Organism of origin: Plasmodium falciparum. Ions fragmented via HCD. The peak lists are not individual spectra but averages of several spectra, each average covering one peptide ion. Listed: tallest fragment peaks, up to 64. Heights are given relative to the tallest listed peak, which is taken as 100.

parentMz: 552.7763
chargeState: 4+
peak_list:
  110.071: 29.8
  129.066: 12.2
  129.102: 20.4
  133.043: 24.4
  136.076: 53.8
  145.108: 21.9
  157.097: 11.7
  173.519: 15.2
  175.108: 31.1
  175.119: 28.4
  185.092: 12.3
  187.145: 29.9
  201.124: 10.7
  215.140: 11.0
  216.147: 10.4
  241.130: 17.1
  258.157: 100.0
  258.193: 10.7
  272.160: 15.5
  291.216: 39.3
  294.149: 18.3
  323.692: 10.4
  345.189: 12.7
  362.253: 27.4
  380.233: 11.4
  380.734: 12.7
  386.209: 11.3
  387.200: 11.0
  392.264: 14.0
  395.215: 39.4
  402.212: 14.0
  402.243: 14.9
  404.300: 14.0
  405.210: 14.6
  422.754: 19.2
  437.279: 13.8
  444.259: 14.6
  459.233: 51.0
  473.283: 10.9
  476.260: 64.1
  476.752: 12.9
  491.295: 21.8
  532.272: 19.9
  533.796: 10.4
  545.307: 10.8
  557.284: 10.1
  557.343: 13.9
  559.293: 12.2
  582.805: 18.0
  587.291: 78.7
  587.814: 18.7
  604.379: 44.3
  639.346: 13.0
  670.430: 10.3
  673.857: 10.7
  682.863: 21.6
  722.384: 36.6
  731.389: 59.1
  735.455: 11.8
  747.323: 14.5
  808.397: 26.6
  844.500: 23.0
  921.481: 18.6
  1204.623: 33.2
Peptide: (+144.10)-AEGGQC(+57.02)PSLLFDLRDETR
Confidence: 99%
Modified residues: an iTRAQ 4-plex tag on the N-terminus and carbamidomethylation on C6
Molecular formula: C90[13C]3H150N27[15N]O32S
Monoisotopic mass: 2207.0763 Da
Backbone bonds with an ion: 12 of 17
Order not shown by the fragments: L10-D12, L13-D15, E16-T17
Assignments: immonium C(cam) (133.043) | cleaved tag (145.108) | y1 (175.119) | b1 (216.147) | y2-H2O (258.157) | b2 (345.189) | y6-H2O++ (386.209) | y3-H2O (387.200) | y6++ (395.215) | b3 (402.212) | y3 (405.210) | b4 (459.233) | a5 (559.293) | y9++ (582.805) | b5 (587.291) | y10++ (639.346) | y11-H2O++ (673.857) | y11++ (682.863) | y12-H2O++ (722.384) | y12++ (731.389) | b6 (747.323)